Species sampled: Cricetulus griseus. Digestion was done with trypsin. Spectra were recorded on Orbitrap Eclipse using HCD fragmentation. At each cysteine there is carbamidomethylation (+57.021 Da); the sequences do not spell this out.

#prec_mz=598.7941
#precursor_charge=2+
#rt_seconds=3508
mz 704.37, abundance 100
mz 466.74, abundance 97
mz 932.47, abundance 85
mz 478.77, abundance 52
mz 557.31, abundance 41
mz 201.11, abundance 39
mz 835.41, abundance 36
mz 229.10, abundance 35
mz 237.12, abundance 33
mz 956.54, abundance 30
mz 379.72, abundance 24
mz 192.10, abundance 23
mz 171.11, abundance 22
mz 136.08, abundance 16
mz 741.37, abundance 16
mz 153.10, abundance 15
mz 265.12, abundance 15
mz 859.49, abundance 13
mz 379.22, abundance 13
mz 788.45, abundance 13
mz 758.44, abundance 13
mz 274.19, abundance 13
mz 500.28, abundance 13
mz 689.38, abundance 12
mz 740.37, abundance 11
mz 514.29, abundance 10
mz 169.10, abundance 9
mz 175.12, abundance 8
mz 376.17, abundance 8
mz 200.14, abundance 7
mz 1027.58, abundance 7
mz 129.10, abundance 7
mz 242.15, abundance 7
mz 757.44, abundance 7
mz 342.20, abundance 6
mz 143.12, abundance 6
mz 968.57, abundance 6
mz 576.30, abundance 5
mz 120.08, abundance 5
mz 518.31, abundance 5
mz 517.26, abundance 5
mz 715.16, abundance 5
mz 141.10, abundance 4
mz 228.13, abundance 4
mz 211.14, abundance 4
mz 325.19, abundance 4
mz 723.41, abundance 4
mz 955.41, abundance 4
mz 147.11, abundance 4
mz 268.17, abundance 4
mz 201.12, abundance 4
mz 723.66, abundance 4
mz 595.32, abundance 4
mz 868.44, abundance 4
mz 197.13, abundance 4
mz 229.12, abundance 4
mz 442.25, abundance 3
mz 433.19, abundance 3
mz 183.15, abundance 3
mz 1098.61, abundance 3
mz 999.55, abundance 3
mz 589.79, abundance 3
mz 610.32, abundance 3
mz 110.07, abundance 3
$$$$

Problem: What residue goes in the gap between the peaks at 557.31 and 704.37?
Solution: Delta = 147.06; match: phenylalanine (F) (residue mass 147.07).

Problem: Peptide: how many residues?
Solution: Length: 10 residues.

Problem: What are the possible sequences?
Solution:
1) YTPMFGPEVR | 0.99

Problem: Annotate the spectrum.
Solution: y6 at 704.37, y8++ at 466.74, y8 at 932.47, y5 at 557.31, PM-CO internal at 201.11, y7 at 835.41, PM internal at 229.10, a2 at 237.12, immonium Y at 136.08, b2 at 265.12, y2 at 274.19, y4 at 500.28, y1 at 175.12, PMF internal at 376.17, immonium F at 120.08, y9++ at 517.26, EV-CO internal at 201.12, EV internal at 229.12, PMFG internal at 433.19, p-H2O++ at 589.79
Probable co-eluting peptide: VAAPAVLNDISK [z=2] - y1 at 147.11, b2 at 171.11, b3 at 242.15, y5 at 576.30, y6 at 689.38, y7 at 788.45, y8 at 859.49, y9 at 956.54, y10 at 1027.58, y11 at 1098.61